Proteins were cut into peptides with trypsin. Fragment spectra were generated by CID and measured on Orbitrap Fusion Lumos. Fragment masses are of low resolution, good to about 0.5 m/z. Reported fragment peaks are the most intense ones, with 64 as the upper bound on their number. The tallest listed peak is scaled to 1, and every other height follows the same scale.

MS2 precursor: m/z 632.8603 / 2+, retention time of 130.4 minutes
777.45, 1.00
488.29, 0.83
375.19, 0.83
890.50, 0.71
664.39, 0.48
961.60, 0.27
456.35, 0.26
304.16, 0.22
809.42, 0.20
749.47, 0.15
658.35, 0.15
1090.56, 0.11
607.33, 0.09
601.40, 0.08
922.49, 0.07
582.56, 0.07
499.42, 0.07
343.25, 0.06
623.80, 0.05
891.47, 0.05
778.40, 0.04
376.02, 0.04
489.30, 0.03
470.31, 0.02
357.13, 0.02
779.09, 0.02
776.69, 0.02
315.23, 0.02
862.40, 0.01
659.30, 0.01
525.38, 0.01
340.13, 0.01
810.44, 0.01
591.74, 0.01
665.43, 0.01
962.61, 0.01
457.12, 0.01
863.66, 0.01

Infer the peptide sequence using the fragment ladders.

For the precursor at m/z 632.8603 in charge state 2+, the neutral mass is 1263.706 Da.

y series, C-terminal end first, starting from the mass of water plus a proton (19.018):
y2 304.16: +285.14 = a gap that may be E + R, or V + W (this step gives no order)
y3 375.19: +71.03 = A
y4 488.29: +113.10 = L/I
y5 601.40: +113.11 = L/I
y6 658.35: +56.95 = G
y? 809.42: +151.07 = an unassigned stretch
y? 922.49: +113.07 = L/I
Taking the last y ion from MH+ leaves 342.22 = L/I with the terminal +229.16

Start at 1.007 (a proton) and follow the b series from the N-terminus:
b1 343.25: +342.24 = L/I with the terminal +229.16
b2 456.35: +113.10 = L/I
b? 607.33: +150.98 = an unassigned stretch
b? 664.39: +57.06 = G
b? 777.45: +113.06 = L/I
b? 890.50: +113.05 = L/I
b? 961.60: +71.10 = A
b? 1090.56: +128.96 = E
Last b -> MH+ - H2O (whole peptide): 156.14 = R

Sequence with mass gaps: [+229.1629]-LL{150.98}GLLAER. I and L are not distinguished.

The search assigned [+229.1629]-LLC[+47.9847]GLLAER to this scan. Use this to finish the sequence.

C[+47.9847] accounts for the 150.98 gap (calc. 150.994).
Peptide mass: 1263.706 Da (calculated).

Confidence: high, 90%
Annotation:
b5: 777.45
y4: 488.29
y3: 375.19
b6: 890.50
b4: 664.39
b7: 961.60
b2: 456.35
y2: 304.16
y7: 809.42
a5: 749.47
y6: 658.35
b8: 1090.56
b3: 607.33
y5: 601.40
y8: 922.49
b1: 343.25
precursor-H2O++: 623.80
b6 iso1: 891.47
b5 iso1: 778.40
y3 iso1: 376.02
y4 iso1: 489.30
y4-H2O: 470.31
a1: 315.23
y6 iso1: 659.30
y7 iso1: 810.44
b4 iso1: 665.43
b7 iso1: 962.61